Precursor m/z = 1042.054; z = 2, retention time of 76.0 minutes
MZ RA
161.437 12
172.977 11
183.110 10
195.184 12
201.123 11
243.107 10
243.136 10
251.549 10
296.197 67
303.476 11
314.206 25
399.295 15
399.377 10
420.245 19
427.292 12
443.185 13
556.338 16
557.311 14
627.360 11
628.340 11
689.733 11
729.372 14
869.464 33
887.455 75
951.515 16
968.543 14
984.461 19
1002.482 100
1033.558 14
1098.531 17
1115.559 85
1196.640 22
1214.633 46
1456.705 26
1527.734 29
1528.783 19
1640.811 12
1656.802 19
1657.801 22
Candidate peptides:
- VTLIEANQVLN(deam)GTTAHTTAK | near certain
Mods: deamidation on N11
Elemental formula: C89H151N25O32
Calculated monoisotopic mass: 2082.0957 Da
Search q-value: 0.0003
Protein's organism: Bacillus atrophaeus
Labelled peaks: {"y10": 1002.482, "y11": 1115.559, "y9": 887.455, "b3-H2O": 296.197, "y12": 1214.633, "b8": 869.464, "b3": 314.206, "y16 13C": 1657.801, "b11": 1196.640, "y16": 1656.802, "y10-H2O": 984.461, "y4": 420.245, "y11-NH3": 1098.531, "b9-NH3": 951.515, "b5": 556.338, "a4": 399.295, "prec-NH3++": 1033.558, "y5": 557.311, "b9": 968.543, "internal EANQ": 443.185, "b4": 427.292, "y6": 628.340, "b2": 201.123, "b6": 627.360, "b2-H2O": 183.110, "internal NQ": 243.107}

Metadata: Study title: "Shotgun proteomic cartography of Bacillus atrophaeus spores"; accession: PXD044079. This sample is of Bacillus atrophaeus ATCC 9372 origin. Spore proteins briefly migrated on SDS-PAGE, excised as a single band, trypsin digested, and analysed by LC-MS/MS on a Q Exactive HF. Sample conditions: strain: ATCC 9372; material: spores; extract: SDS-PAGE single band, trypsin digest. Protease for the digest: trypsin. Acquisition was done on Q Exactive HF.